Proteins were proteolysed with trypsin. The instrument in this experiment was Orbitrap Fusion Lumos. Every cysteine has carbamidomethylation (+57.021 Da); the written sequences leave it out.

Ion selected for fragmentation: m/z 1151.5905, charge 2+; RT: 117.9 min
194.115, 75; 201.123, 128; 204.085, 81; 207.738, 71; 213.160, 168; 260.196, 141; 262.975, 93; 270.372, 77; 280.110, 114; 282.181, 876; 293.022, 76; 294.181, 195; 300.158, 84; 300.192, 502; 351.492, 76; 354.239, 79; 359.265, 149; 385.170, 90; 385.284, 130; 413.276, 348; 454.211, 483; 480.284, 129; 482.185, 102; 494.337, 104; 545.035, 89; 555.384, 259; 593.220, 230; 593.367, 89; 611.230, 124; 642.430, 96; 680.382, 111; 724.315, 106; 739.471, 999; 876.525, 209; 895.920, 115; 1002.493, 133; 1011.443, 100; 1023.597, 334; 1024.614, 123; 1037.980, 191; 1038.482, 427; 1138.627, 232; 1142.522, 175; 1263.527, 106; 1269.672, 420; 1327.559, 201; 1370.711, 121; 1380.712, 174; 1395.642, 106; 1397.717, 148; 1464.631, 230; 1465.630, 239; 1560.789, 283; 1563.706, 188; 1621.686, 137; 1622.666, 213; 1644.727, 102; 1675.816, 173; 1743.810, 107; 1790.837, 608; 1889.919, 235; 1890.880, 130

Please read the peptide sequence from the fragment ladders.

The precursor ion at m/z 1151.5905 carries charge 2+, so its neutral mass is 2301.166 Da.

Beginning at water plus a proton (19.018), read the y ions from the C-terminus:
y2 260.196: +241.178 = maybe K + L/I; order not shown
y3 359.265: +99.069 = V
y5 555.384: +196.119 = maybe P + V; order not shown
y7 739.471: +184.087 = maybe P + S; order not shown
y8 876.525: +137.054 = H
y9 1023.597: +147.072 = F
y10 1138.627: +115.030 = D
y11 1269.672: +131.045 = M
y12 1397.717: +128.045 = Q
y13 1560.789: +163.072 = Y
y14 1675.816: +115.027 = D
y15 1790.837: +115.021 = D
y16 1889.919: +99.082 = V
Between the last y ion and the whole peptide (MH+): 412.25 = unidentified residues

For the b series, read from the N-terminus and start from a proton (1.007):
b2 201.123: +200.116 = maybe L/I + S, or T + V; order not shown
b3 300.192: +99.069 = V
b4 413.276: +113.084 = L/I
b? 1563.706: +1150.430 = unidentified residues

Putting the steps together: [200.116]VLVDDYQMDFH[184.087][196.119]V[241.178]. This is not a full sequence. Leu and Ile weigh the same, so both are written L.

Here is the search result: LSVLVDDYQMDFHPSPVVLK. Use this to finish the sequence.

200.116 Da is LS, whose residues add up to 200.116.
184.087 Da is PS, whose residues add up to 184.085.
196.119 Da is PV, whose residues add up to 196.121.
241.178 Da is LK, whose residues add up to 241.179.
The whole peptide comes to 2301.172 Da, against 2301.166 measured.

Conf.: near certain
Annotated peaks:
739.471  y7
282.181  b3-H2O
1790.837  y15
300.192  b3
1269.672  y11
413.276  b4
1023.597  y9
1560.789  y13
555.384  y5
1889.919  y16
1138.627  y10
876.525  y8
1563.706  b13
1380.712  y12-NH3
1675.816  y14
213.160  internal-VL
359.265  y3
1397.717  y12
260.196  y2
385.284  a4
480.284  internal-PSPVV
201.123  b2
895.920  y15++
494.337  b5-H2O
593.367  internal-PSPVVL